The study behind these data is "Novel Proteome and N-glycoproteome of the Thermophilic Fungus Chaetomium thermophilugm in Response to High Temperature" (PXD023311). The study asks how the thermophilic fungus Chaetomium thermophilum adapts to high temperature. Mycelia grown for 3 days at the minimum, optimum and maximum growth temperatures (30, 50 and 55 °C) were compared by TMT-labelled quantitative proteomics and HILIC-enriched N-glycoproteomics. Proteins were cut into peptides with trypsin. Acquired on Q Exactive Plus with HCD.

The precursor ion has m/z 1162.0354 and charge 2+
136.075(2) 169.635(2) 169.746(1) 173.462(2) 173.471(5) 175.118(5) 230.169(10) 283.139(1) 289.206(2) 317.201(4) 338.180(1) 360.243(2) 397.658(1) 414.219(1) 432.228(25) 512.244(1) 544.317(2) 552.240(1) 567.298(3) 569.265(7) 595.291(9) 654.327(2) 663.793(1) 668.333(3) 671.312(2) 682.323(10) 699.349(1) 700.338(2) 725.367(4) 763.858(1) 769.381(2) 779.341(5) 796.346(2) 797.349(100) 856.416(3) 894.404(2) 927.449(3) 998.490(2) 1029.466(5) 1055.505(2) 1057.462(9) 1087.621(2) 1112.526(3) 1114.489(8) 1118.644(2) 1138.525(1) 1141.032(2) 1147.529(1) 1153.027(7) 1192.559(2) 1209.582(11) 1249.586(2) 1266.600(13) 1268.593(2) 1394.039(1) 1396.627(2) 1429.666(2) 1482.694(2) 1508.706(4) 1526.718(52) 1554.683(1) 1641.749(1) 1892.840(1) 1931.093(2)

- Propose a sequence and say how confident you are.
  (tmt)-SDYSDPYGPGGAASTVGSSYR
Reliability: near certain

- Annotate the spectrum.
  136.075 → Imm-Y
175.118 → y_1+
230.169 → intact tag
283.139 → internal-PGGA
289.206 → a_1+
317.201 → b_1+
338.180 → y_2+
414.219 → b_2-H2O+
432.228 → b_2+
512.244 → y_4+
552.240 → y_5-NH3+
567.298 → a_3+
569.265 → y_5+
595.291 → b_3+
654.327 → a_4+
668.333 → y_6+
682.323 → b_4+
763.858 → y_16++
769.381 → y_7+
779.341 → b_5-H2O+
797.349 → b_5+
856.416 → y_8+
894.404 → b_6+
927.449 → y_9+
998.490 → y_10+
1029.466 → a_7+
1055.505 → y_11+
1057.462 → b_7+
1112.526 → y_12+
1114.489 → b_8+
1153.027 → precursor-H2O++
1192.559 → y_13-NH3+
1209.582 → y_13+
1249.586 → y_14-NH3+
1266.600 → y_14+
1396.627 → b_12+
1429.666 → y_15+
1508.706 → y_16-H2O+
1526.718 → y_16+
1554.683 → b_14+
1641.749 → y_17+

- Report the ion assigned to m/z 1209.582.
  m/z 1209.582 is assigned as y_13+, that is, the last 13 residues (PGGAASTVGSSYR), charge 1+.